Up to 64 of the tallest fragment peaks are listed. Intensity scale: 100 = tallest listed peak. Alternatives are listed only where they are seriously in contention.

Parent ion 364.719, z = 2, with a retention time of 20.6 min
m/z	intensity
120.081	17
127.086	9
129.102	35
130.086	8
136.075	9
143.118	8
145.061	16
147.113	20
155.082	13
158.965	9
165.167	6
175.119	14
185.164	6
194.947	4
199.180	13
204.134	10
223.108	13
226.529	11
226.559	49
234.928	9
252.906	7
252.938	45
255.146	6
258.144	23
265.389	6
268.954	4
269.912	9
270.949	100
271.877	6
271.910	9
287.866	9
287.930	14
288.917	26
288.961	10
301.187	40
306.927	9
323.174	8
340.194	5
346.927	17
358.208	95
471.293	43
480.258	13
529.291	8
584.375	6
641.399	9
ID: SGLIGPGK - 0.99
Modifications: none
Calculated monoisotopic mass: 727.4228 Da
Bonds covered: 7 of 7
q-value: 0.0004
Protein match: NAD-binding protein (FOMPIDRAFT_156769, S8FB58)
Residues: 208-215
Fragment assignments: 129.102 y1-H2O, 130.086 y1-NH3, 145.061 b2, 147.113 y1, 204.134 y2, 258.144 b3, 301.187 y3, 358.208 y4, 471.293 y5, 584.375 y6, 641.399 y7

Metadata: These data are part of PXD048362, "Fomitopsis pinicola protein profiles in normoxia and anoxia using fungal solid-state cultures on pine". Species: Fomitopsis pinicola. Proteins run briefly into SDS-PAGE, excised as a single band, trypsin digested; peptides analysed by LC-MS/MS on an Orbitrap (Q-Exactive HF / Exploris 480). Enzymatic digestion was performed using trypsin. The mass spectrometer used for acquisition was Orbitrap Exploris 480.